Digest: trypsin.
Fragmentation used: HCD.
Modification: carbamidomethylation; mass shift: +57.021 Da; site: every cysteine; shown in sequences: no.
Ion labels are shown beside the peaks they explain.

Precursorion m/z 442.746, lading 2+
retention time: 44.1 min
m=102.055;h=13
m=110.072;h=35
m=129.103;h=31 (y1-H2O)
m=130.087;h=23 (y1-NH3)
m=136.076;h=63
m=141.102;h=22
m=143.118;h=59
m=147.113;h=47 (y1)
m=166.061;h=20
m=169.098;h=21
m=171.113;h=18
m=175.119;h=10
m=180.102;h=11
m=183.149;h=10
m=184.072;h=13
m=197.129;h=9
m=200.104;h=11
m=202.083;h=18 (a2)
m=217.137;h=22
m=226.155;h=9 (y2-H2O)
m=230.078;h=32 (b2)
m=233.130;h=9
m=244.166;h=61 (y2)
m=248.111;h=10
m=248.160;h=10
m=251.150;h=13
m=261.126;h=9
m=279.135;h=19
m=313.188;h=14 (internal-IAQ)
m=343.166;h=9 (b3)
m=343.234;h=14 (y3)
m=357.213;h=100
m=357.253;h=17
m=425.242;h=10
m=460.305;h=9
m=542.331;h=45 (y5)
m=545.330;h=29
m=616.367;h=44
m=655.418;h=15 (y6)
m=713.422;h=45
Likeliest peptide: NDIAQVPK
P(correct): 99%
Elemental formula: C38H65N11O13 | Monoisotopic mass: 883.4763 Da | Intensity explained: 32% | Backbone bonds with an ion: 5 of 7 | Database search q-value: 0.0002 | Residues whose order the peaks leave open: N1-D2, A4-Q5